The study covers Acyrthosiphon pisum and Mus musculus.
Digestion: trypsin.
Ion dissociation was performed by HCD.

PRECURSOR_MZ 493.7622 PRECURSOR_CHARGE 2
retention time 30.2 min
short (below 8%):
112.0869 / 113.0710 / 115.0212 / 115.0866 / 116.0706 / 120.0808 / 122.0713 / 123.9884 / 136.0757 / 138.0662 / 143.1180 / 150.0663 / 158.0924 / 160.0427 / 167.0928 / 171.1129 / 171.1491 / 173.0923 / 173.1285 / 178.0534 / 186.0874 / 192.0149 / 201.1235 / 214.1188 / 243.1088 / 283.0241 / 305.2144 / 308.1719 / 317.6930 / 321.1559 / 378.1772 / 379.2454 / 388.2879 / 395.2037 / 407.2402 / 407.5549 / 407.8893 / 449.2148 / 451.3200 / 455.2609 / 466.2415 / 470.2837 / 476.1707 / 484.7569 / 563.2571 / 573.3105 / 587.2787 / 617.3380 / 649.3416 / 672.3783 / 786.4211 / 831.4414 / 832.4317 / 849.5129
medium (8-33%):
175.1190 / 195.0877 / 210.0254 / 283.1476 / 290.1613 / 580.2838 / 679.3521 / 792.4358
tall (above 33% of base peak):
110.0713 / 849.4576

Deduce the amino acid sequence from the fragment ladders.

The 2+ precursor ion, m/z 493.7622, has neutral mass 985.510 Da.

y ladder as read from the C-terminus, with water plus a proton (19.018) as the base:
y1 175.1190: +156.1012 = R
y3 395.2037: +220.0847 = a mass that would fit G + Y
y4 466.2415: +71.0378 = A
y5 580.2838: +114.0423 = N
y6 679.3521: +99.0683 = V
y7 792.4358: +113.0837 = L/I
y8 849.4576: +57.0218 = G
The gap from the last y ion to the whole peptide (MH+) is 137.06, which corresponds to H

Beginning at a proton (1.007), read the b ions from the N-terminus:
b2 195.0877: +194.0804 = a mass that would fit G + H
b3 308.1719: +113.0842 = L/I
b4 407.2402: +99.0683 = V
b? 649.3416: +242.1014 = a mass that would fit N + Q
Last b ion to whole peptide (MH+, less water): 319.16 = a mass that would fit R + Y

Joining the ladders at b 649.3416 and y 395.2037: 57.02 = G
Joining the ladders at b 649.3416 and y 175.1190: 163.06 = Y

The matched sequence, HGLVNAGYR, has a theoretical mass of 985.509 Da. Note that the steps do not separate L from I.

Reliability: secure, 99%
Labelled peaks: {"y1": 175.1190, "y3": 395.2037, "y4": 466.2415, "y5": 580.2838, "y6": 679.3521, "y7": 792.4358, "y8": 849.4576, "b2": 195.0877, "b3": 308.1719, "b4": 407.2402, "b7": 649.3416, "y1-NH3": 158.0924, "y2-NH3": 321.1559, "y3-NH3": 378.1772, "y4-NH3": 449.2148, "y5-NH3": 563.2571, "y8-NH3": 832.4317, "b3-H2O": 290.1613, "a2": 167.0928, "a4": 379.2454, "prec-H2O(2+)": 484.7569, "int GL-CO": 143.1180, "int GL": 171.1129, "int NA": 186.0874, "int VN": 214.1188, "int NAG": 243.1088, "imm(H)": 110.0713, "imm(R-NH3)": 112.0869, "imm(Y)": 136.0757}